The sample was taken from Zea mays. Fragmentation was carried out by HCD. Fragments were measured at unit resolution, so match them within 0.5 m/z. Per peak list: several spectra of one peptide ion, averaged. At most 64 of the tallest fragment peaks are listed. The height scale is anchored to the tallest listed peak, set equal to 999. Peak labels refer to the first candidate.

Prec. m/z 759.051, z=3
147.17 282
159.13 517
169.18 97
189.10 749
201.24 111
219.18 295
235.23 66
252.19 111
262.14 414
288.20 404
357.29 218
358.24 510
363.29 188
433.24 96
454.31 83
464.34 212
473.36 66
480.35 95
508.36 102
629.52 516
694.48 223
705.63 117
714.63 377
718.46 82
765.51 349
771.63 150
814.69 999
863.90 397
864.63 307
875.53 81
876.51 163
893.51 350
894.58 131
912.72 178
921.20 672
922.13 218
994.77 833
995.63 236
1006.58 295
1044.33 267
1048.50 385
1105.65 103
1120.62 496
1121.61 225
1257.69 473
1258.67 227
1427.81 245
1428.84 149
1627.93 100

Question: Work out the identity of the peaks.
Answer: 147.17 y1+, 363.29 y3+, 464.34 y4+, 694.48 y6+, 765.51 y7+, 893.51 y8+, 1006.58 y9+, 1120.62 y10+, 1257.69 y11+, 629.52 y11++, 1427.81 y13+, 714.63 y13++, 1627.93 y15+, 814.69 y15++, 863.90 y16++, 921.20 y17++, 994.77 y18++, 1044.33 y19++, 189.10 b2+, 288.20 b3+, 875.53 y8-H2O+, 876.51 y8-NH3+, 705.63 y13-H2O++, 718.46 b7-NH3+, 894.58 y8+ M+1, 1121.61 y10+ M+1, 1258.67 y11+ M+1, 1428.84 y13+ M+1

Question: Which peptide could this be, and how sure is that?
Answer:
  GMVFNVSLGLHNIQAETTSEK (near certain, 99%)

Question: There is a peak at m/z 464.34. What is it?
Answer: Peak at m/z 464.34, assigned y4+: the last 4 residues (TSEK), charge 1+.

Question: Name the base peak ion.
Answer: mz=814.69; ion=y15++; description=the last 15 residues (SLGLHNIQAETTSEK), charge 2+

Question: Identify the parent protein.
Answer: FACT complex subunit SPT16 (SPT16, Q8H6B1), residues 390 to 410.